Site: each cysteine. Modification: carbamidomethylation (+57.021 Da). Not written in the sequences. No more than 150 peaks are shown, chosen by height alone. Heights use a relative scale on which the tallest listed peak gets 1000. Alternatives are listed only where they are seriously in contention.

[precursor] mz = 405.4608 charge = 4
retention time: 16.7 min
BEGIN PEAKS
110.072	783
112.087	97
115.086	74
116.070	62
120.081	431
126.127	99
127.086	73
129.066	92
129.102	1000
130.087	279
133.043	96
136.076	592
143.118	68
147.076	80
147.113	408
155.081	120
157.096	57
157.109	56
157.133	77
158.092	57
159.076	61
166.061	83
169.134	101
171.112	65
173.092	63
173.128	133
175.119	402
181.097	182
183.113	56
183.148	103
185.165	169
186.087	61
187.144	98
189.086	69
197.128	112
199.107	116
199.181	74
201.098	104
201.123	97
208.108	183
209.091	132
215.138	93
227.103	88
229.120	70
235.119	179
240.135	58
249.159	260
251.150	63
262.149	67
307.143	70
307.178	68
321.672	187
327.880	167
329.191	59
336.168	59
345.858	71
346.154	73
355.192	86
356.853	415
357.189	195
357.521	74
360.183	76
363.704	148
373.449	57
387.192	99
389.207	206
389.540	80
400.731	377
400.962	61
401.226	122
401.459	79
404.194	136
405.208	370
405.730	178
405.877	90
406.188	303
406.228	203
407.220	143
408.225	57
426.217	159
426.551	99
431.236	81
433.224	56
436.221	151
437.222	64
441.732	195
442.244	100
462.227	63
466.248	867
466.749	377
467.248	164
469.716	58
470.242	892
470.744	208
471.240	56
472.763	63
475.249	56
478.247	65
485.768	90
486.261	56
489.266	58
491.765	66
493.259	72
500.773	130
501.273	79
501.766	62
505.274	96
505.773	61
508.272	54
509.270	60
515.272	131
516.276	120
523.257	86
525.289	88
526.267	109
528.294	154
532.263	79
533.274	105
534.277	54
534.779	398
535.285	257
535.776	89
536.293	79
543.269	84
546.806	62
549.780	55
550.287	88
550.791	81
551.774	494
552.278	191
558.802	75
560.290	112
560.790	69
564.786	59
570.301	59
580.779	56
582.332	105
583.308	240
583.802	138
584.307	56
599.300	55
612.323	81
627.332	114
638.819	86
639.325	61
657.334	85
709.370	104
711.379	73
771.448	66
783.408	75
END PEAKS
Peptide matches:
- QPVEPHMGVGRQQR | 90%
PTMs: none | Theoretical neutral mass: 1617.8158 Da | Precursor error: -1.0 ppm | Explained intensity: 31% | Bonds covered: 7 of 13 | Neutral mass: 1617.814 Da | Order not shown by the fragments: P2-E4, G8-R11
Peaks accounted for:
466.248,y8^2
110.072,imm. H
356.853,y9^3
175.119,y1
534.779,y9^2
400.731,y7^2
466.749,y8^2 13C
535.285,y9^2 13C
583.308,y10^2
389.207,y10^3
357.189,y9^3 13C
208.108,b2-H2O
467.248,y8^2 13C2
436.221,b4-H2O
363.704,y6-NH3^2
209.091,b2-NH3
627.332,y5-NH3
526.267,y9-NH3^2
533.274,b5-H2O
112.087,imm. R-NH3
638.819,y11-H2O^2
431.236,y3
389.540,y10^3 13C
357.521,y9^3 13C2
307.178,b3-H2O
437.222,b4-H2O 13C
400.962,precursor-H2O^4
639.325,y11-H2O^2 13C
570.301,y4-NH3
373.449,y13^4
158.092,y1-NH3
157.109,y1-H2O
534.277,b5-H2O 13C

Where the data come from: Recorded for this sample: run type: standard. The fragmentation method was HCD. Sample: chemically synthesised peptides.